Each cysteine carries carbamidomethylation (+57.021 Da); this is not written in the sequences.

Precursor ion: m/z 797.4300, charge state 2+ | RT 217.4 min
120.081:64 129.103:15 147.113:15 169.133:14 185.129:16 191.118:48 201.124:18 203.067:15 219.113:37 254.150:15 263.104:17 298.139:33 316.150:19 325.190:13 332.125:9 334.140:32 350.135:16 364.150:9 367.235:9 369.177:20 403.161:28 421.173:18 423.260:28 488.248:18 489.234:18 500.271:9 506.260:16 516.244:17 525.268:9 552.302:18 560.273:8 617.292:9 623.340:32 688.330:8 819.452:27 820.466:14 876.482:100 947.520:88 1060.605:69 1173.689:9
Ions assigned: 147.113 -> y1 +K, 423.260 -> y3 +YL, 552.302 -> y4 +E, 623.340 -> y5 +A, 876.482 -> y8 +GPV, 947.520 -> y9 +A, 1060.605 -> y10 +L, 1173.689 -> y11 +L, 219.113 -> b2 +AF, 334.140 -> b3 +D, 421.173 -> b4 +S, 129.103 -> y1-H2O, 403.161 -> b4-H2O, 516.244 -> b5-H2O, 191.118 -> a2, 185.129 -> internal LA, 201.124 -> internal SL, 203.067 -> internal DS, 254.150 -> internal GPV, 263.104 -> internal FD, 298.139 -> internal DSL-H2O, 316.150 -> internal DSL, 325.190 -> internal AGPV, 332.125 -> internal FDS-H2O, 350.135 -> internal FDS, 364.150 -> internal AEY, 560.273 -> internal PVAEY, 120.081 -> immonium F
Match: AFDSLLAGPVAEYLK
Confidence in the match: 99%
Chemical formula: C75H116N16O22
Mass error: +0.3 ppm
Intensity explained: 82%
Protein match: Adenylyl cyclase-associated protein 1 (CAP1, Q01518)
Neutral mass: 1592.845 Da

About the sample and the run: Taxonomy: Homo sapiens. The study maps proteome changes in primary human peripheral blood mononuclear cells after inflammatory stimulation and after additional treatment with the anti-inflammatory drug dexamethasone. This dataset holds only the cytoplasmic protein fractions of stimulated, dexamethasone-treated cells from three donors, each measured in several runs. Ion dissociation was performed by HCD.